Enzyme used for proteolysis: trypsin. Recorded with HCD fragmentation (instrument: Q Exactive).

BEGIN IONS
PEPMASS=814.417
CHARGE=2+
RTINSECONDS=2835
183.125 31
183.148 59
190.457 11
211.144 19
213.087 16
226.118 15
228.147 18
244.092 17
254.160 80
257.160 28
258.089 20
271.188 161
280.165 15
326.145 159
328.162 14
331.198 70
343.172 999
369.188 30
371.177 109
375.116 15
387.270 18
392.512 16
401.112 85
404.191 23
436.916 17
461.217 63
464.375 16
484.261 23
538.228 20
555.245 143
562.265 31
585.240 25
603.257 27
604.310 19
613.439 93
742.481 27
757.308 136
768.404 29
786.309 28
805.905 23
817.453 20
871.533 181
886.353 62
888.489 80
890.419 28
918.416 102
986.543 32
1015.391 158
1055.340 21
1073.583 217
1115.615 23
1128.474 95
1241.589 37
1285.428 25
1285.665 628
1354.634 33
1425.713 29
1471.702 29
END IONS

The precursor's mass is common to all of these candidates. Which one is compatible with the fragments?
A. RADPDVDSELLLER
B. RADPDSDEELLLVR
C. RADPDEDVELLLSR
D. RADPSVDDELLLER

B, i.e. RADPDSDEELLLVR. Matched b and y ions per candidate: 6 for A, 16 for B, 6 for C and 5 for D.

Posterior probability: 0.99
Marked peaks:
343.17,b3
1285.67,y11
1073.58,y9
871.53,y7
326.15,b3-NH3
1015.39,b9
555.25,b5
757.31,b7
1128.47,b10
613.44,y5
886.35,b8
1354.63,b12
986.54,y8
1471.70,y13
257.16,y2-NH3
742.48,y6
805.91,p-NH3++
538.23,b5-NH3
387.27,y3
228.15,b2
213.09,DP internal